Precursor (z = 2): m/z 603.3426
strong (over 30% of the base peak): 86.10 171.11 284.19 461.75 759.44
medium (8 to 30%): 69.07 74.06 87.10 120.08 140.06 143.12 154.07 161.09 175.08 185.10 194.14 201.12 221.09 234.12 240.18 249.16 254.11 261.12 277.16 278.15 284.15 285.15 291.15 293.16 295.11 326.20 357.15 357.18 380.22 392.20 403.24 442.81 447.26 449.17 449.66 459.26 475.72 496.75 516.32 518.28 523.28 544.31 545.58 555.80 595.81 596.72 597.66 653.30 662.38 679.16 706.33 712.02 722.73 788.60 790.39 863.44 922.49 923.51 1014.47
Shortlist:
1. GIIYPSISSIR (fair)
Explained peaks:
86.10 → imm(L/I)
143.12 → a(2)
171.11 → b(2)
284.19 → b(3)
380.22 → y(7)(2+)
447.26 → b(4)
461.75 → y(8)(2+)
518.28 → y(9)(2+)
544.31 → b(5)
662.38 → y(6)
759.44 → y(7)
922.49 → y(8)

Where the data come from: Species sampled: Morus alba. Sample conditions: material: suspension culture cells; extract: total protein, phenol extraction, tryptic digest. Digestion: trypsin. Peptides were fragmented with CID and the spectra were recorded on 6550 iFunnel Q-TOF LC/MS.